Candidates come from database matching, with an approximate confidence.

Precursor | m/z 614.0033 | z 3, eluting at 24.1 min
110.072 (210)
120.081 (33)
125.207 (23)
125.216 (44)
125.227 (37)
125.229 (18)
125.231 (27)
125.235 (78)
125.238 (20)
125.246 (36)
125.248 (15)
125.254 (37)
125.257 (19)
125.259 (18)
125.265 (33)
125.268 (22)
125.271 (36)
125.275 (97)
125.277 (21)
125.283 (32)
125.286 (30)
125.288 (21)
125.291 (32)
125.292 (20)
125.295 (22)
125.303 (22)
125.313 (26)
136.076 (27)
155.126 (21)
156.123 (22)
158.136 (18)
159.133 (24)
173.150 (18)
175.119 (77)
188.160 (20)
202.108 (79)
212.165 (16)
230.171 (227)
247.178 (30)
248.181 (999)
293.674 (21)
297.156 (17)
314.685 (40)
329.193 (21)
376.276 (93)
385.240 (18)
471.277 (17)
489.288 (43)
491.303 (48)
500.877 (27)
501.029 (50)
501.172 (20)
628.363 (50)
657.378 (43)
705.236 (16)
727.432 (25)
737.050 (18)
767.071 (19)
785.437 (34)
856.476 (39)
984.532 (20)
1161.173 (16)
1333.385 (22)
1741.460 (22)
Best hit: (tmt)-TASPAQAQEVHDK(tmt), probability 99%
PTMs: a TMT 6/10/11-plex tag on the N-terminus and a TMT 6/10/11-plex tag on K13
Calculated monoisotopic mass: 1838.9892 Da
Precursor error: -0.6 ppm
Share of listed intensity explained: 27%
Bond coverage: 9 of 12
Precursor neutral mass: 1838.988 Da
Order not shown by the fragments: T1-S3, P4-A5
Peak labels: y1 376.276 | y2 491.303 | y3 628.363 | y3^2+ 314.685 | y4 727.432 | b3 489.288 | b5 657.378 | b6 785.437 | b7 856.476 | b8 984.532 | b3-H2O 471.277 | immonium H 110.072 | whole tag 230.171

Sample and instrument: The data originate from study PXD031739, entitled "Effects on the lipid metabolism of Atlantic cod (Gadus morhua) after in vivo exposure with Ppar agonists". Source organism: Gadus morhua. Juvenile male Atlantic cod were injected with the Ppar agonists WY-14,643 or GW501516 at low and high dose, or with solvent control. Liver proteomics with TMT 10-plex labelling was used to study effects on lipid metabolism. Proteins were cut into peptides with trypsin. Spectra from Q Exactive, fragmentation method HCD.